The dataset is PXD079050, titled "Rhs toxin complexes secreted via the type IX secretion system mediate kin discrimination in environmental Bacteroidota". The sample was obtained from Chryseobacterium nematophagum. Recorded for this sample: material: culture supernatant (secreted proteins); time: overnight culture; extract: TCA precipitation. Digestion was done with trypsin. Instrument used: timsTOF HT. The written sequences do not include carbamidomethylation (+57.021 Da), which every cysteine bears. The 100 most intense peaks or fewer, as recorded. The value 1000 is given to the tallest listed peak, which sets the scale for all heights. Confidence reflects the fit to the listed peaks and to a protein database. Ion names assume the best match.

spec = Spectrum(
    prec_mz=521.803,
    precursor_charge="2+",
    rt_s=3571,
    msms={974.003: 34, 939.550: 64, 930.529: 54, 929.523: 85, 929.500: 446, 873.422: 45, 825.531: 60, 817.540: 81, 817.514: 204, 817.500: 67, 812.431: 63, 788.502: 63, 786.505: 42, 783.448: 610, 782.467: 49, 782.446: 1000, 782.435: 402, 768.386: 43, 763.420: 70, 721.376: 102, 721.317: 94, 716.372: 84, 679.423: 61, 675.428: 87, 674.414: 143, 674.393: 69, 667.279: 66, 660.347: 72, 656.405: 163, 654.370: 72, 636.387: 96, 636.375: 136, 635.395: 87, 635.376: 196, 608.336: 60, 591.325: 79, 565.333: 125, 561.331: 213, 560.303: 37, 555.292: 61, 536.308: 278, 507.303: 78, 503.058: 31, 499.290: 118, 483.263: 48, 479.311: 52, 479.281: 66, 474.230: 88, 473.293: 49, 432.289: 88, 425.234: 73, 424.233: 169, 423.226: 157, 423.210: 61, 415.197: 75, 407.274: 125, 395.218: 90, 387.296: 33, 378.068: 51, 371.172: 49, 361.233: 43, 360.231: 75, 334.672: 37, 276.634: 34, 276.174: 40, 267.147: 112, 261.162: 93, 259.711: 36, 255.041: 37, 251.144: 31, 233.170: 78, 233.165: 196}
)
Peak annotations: 233.165 a2, 261.162 b2, 360.231 FVL internal, 423.226 y3, 507.303 b4, 536.308 y4, 635.376 y5, 636.375 y5 M+1, 782.446 y6, 783.448 y6 M+1, 929.523 y7, 930.529 y7 M+1
Match: IFFVLFEK, probability 99%
Modifications: none
Elemental formula: C55H79N9O11
Explained intensity: 36%
Bond coverage: 5 of 7
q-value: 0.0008
Protein match: DUF47 domain-containing protein (D1631_14760, A0A3M7LBC6)
Residues: 16-23
Measured neutral mass: 1041.591 Da
Stretches of unproven order: F6-K8